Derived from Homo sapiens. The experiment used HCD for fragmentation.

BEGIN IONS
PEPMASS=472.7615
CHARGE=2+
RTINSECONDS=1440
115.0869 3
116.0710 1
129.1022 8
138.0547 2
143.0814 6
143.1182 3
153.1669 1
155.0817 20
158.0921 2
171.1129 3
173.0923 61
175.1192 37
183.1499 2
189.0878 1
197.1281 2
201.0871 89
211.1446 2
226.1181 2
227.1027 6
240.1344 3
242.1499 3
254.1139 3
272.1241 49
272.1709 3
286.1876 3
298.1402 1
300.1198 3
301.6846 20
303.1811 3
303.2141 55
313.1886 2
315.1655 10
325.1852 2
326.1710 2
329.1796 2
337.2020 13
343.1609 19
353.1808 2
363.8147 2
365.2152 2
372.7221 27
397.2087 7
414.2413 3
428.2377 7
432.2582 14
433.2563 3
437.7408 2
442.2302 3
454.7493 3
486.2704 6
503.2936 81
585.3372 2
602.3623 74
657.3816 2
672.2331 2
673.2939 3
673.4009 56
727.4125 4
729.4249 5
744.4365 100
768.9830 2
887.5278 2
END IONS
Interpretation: AEAAVAEKR
How sure: 0.99
PTMs: none | Intensity explained: 88% | Backbone bonds with an ion: 7 of 8 | Protein: Integrator complex subunit 1 (INTS1, Q8N201) | Position in protein: 93-101 | Species: Homo sapiens | Neutral mass: 943.508 Da | Order not fixed by the main ion series: A1-E2
Labelled peaks:
115.0869,AA-CO internal
143.0814,AA internal
143.1182,AV-CO internal
158.0921,y1-NH3
171.1129,AV internal
173.0923,a2
175.1192,y1
201.0871,b2
242.1499,AAV internal
254.1139,b3-H2O
272.1241,b3
286.1876,y2-NH3
301.6846,y5^2+
303.2141,y2
313.1886,AAVA internal
315.1655,a4
329.1796,AEK internal
337.2020,y6^2+
343.1609,b4
372.7221,y7^2+
428.2377,y8-H2O^2+
432.2582,y3
442.2302,b5
486.2704,y4-NH3
503.2936,y4
585.3372,y5-NH3
602.3623,y5
673.4009,y6
727.4125,y7-NH3
744.4365,y7